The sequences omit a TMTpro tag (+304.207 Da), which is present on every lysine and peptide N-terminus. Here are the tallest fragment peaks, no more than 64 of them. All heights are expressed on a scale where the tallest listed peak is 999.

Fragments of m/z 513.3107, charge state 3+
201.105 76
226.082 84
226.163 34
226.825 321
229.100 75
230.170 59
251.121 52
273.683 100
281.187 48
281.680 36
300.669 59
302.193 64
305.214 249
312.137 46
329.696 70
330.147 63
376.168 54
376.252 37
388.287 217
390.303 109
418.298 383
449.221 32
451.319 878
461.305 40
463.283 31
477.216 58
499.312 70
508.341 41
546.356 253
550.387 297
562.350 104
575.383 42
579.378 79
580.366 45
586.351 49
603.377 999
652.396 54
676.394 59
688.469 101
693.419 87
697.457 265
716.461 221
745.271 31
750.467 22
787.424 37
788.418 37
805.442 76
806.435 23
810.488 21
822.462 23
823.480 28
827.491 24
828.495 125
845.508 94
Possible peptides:
1. IQGLENQK [0.99]
Modified residues: only the fixed ones; Calculated mass: 1536.9121 Da; Mass error: -1.2 ppm; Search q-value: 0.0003; Species: Bdellovibrio bacteriovorus; Precursor neutral mass: 1536.910 Da; Order not fixed by the main ion series: none
Assignments:
451.319  y1
226.163  y1^2
579.378  y2
693.419  y3
822.462  y4
418.298  b1
546.356  b2
603.377  b3
716.461  b4
845.508  b5
562.350  y2-NH3
281.680  y2-NH3^2
676.394  y3-NH3
805.442  y4-NH3
586.351  b3-NH3
827.491  b5-H2O
390.303  a1
575.383  a3
688.469  a4
305.214  tag ion

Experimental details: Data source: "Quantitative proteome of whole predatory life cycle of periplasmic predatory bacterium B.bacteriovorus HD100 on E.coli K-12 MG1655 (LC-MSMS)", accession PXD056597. This sample is of Bdellovibrio bacteriovorus HD100 origin. Experimental condition: strain: HD100 and K-12 MG1655; material: cell pellet; genotype: wild type; medium: Ca/HEPES buffer. The protease used was trypsin. Mass spectrometer: Orbitrap Fusion Lumos.